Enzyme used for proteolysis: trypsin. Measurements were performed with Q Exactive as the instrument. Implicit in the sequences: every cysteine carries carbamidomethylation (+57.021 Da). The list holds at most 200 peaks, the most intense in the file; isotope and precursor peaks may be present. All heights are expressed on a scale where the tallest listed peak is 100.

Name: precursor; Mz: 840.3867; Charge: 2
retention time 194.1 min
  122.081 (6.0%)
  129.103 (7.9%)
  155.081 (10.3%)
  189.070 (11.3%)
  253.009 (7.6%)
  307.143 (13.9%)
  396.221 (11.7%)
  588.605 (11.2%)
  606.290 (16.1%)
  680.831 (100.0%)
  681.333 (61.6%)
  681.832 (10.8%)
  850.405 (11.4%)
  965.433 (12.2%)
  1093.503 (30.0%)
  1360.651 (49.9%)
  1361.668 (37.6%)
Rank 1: GMMPGIQDMLAEVCK
How sure: almost certain, 99%
Alternatives: none in contention
Mods: only the fixed ones
Molecular formula: C69H118N18O22S4
Precursor mass error: +2.2 ppm
Ion assignments: y1-H2O at 129.103; PG internal at 155.081; b2 at 189.070; y2 at 307.143; PGIQ internal at 396.221; y5 at 606.290; y12++ at 680.831; y12++ 13C at 681.333; y12++ 13C2 at 681.832; y7 at 850.405; y8 at 965.433; y9 at 1093.503; y12 at 1360.651